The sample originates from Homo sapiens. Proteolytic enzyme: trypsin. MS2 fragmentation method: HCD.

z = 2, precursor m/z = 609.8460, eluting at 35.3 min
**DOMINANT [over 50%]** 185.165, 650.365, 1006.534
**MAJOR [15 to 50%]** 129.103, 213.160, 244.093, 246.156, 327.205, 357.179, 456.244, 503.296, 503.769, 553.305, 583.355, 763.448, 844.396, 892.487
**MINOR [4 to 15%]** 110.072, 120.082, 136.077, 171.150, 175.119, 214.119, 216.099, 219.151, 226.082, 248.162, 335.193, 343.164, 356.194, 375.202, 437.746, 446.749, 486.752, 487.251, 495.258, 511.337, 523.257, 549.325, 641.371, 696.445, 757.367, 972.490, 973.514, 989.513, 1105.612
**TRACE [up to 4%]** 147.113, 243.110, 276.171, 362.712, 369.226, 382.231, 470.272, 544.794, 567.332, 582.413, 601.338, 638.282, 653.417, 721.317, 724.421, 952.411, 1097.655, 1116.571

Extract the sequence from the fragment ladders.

The 2+ precursor at m/z 609.8460 corresponds to a neutral mass of 1217.677 Da.

y series | from C-terminus | start H2O + H+ (19.018):
y1 175.119: +156.101 = R
y2 246.156: +71.037 = A
y3 375.202: +129.046 = E
y4 503.296: +128.094 = K
y5 650.365: +147.069 = F
y6 763.448: +113.083 = L/I
y7 892.487: +129.039 = E
y8 1006.534: +114.047 = N
y9 1105.612: +99.078 = V
Interval from the last y ion to the full peptide (MH+): 113.07 = L/I

b series from the N-terminal end, starting value H+ (1.007):
b2 213.160: +212.153 = possibly L/I + V
b3 327.205: +114.045 = N
b4 456.244: +129.039 = E

So the match is IVNELFKEAR, and its mass works out to 1217.677 Da. Telling L from I takes more than these masses.

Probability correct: 99%
Peak annotations: 1006.534 is y8, 185.165 is a2, 650.365 is y5, 763.448 is y6, 503.769 is y8++, 246.156 is y2, 553.305 is y9++, 213.160 is b2, 244.093 is internal-NE, 892.487 is y7, 503.296 is y4, 456.244 is b4, 357.179 is internal-NEL, 327.205 is b3, 175.119 is y1, 989.513 is y8-NH3, 375.202 is y3, 495.258 is y8-NH3++, 1105.612 is y9, 437.746 is y7-H2O++, 446.749 is y7++, 343.164 is internal-VNE, 120.082 is imm F, 226.082 is internal-NE-H2O, 216.099 is internal-NE-CO, 214.119 is internal-VN, 544.794 is y9-NH3++, 601.338 is prec-NH3++, 276.171 is internal-FK, 382.231 is y6++